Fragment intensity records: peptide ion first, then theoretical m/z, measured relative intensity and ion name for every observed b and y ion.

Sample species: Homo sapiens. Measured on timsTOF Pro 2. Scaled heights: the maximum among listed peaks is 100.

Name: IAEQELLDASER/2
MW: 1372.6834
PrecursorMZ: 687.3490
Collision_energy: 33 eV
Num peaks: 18
304.162 7 y2
314.171 12 b3
391.194 23 y3
442.230 13 b4
462.231 45 y4
571.272 37 b5
577.258 92 y5
684.356 10 b6
690.342 100 y6
797.440 18 b7
803.426 86 y7
912.467 12 b8
932.468 70 y8
983.504 5 b9
1060.527 35 y9
1070.536 9 b10
1189.570 22 y10
1260.607 15 y11

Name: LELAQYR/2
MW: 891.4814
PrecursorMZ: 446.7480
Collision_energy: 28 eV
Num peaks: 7
243.134 22 b2
338.182 21 y2
356.218 13 b3
466.241 20 y3
537.278 13 y4
650.362 100 y5
779.405 47 y6

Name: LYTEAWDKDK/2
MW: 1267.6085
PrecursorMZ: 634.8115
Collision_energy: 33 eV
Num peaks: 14
277.155 84 b2
378.202 100 b3
390.235 55 y3
505.262 70 y4
507.245 88 b4
578.282 96 b5
691.341 48 y5
762.378 92 y6
764.361 72 b6
879.388 29 b7
891.421 76 y7
992.468 96 y8
1122.510 65 b9
1155.532 87 y9

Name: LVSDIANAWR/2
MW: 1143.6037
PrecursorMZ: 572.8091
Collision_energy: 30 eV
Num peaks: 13
300.192 23 b3
361.198 36 y2
415.219 22 b4
432.235 9 y3
528.303 24 b5
546.278 62 y4
599.340 18 b6
617.315 65 y5
713.383 12 b7
730.399 26 y6
845.426 34 y7
932.458 100 y8
1031.527 29 y9